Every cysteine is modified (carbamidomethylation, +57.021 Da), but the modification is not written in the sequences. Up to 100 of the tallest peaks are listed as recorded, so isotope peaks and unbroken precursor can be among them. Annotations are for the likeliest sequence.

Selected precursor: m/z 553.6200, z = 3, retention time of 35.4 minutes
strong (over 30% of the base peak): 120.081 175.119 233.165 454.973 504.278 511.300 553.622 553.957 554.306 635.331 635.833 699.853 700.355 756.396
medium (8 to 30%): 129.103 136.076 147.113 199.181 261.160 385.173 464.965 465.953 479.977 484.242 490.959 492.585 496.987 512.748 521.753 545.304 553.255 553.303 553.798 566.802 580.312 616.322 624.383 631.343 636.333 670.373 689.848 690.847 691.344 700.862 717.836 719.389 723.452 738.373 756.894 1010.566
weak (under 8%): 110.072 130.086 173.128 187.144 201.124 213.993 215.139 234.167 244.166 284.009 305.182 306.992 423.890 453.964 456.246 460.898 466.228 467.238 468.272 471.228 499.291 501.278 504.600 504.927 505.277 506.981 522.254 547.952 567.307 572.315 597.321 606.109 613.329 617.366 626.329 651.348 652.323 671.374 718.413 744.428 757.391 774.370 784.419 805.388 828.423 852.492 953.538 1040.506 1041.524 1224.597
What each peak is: {"110.072": "imm(H)", "120.081": "imm(F)", "175.119": "y1", "187.144": "int TI-CO", "215.139": "int TI", "233.165": "a2", "234.167": "a2 M+1", "261.160": "b2", "423.890": "y10 3+", "471.228": "b7 2+", "504.278": "y4", "504.600": "y12 3+", "505.277": "y4 M+1", "512.748": "b8-H2O 2+", "521.753": "b8 2+", "522.254": "b8 2+ M+1", "547.952": "precursor-NH3 3+", "553.622": "precursor 3+", "553.957": "precursor 3+ M+1", "566.802": "y9 2+", "567.307": "y9 2+ M+1", "617.366": "y5", "626.329": "y10-H2O 2+", "635.331": "y10 2+", "635.833": "y10 2+ M+1", "636.333": "y10 2+ M+2", "690.847": "y11-H2O 2+", "691.344": "y11-H2O 2+ M+1", "699.853": "y11 2+", "700.355": "y11 2+ M+1", "700.862": "y11 2+ M+2", "718.413": "y6", "756.396": "y12 2+", "756.894": "y12 2+ M+1", "757.391": "y12 2+ M+2"}
Top candidate: FLEHREETITIDR - 99%
Modifications: none | Chemical formula: C72H115N21O24 | Theoretical neutral mass: 1657.8424 Da | Bond coverage: 8 of 12 | Organism: Homo sapiens | Neutral mass: 1657.838 Da | Stretches of unproven order: R5-E7, T10-D12

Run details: Species sampled: Homo sapiens. Digestion enzyme: trypsin. Fragmentation was carried out by HCD.